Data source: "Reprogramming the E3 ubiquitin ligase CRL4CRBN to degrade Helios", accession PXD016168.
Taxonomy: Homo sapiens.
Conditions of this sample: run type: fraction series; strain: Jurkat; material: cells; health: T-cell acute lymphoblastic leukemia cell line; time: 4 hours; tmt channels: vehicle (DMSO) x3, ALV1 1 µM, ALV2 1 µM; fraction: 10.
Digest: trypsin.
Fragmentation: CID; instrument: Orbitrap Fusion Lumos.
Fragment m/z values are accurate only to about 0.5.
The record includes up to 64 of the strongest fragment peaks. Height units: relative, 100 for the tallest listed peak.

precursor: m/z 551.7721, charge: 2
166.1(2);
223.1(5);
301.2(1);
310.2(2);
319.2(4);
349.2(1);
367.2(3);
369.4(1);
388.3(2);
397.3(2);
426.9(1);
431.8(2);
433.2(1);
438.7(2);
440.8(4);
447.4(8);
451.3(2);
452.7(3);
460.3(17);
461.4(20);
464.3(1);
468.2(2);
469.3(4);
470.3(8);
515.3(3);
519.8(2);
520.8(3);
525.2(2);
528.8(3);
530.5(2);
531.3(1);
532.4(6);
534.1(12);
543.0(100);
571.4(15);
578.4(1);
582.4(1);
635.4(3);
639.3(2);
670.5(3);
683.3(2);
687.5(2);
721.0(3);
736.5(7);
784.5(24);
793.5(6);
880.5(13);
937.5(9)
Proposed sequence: (tmt)-SFGGGTGSGF
How sure: 99%
Modifications: a TMT 6/10/11-plex tag on the N-terminus
Calculated monoisotopic mass: 1101.5294 Da
Measured neutral mass: 1101.530 Da
Cleavage: one end was not made by the enzyme
Peak annotations: 166.1 = y1+; 223.1 = y2+; 310.2 = y3+; 367.2 = y4+; 468.2 = y5+; 543.0 = precursor-H2O++; 635.4 = b5+; 736.5 = b6+; 793.5 = b7+; 880.5 = b8+; 937.5 = b9+